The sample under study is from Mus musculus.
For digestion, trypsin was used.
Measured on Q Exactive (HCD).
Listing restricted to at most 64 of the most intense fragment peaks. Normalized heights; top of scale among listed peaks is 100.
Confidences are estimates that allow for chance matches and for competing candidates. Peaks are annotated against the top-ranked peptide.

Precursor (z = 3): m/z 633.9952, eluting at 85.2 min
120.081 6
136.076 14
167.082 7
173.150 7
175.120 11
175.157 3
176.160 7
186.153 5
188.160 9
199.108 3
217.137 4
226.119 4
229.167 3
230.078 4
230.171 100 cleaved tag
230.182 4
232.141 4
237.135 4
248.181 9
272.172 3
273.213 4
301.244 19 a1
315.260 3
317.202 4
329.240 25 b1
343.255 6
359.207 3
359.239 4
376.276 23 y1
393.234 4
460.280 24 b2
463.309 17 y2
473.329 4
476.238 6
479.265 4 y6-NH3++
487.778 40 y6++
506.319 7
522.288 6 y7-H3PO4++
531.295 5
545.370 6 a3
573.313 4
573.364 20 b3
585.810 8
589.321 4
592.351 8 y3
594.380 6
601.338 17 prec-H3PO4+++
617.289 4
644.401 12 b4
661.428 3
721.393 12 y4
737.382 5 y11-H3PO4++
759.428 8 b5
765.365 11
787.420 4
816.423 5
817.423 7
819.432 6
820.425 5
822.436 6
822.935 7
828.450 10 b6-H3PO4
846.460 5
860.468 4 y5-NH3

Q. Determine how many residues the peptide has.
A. Number of residues: 12.

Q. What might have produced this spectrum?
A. [TMT6plex]-VMLADS[Phospho]PREESK[TMT6plex]
Confidence: 99%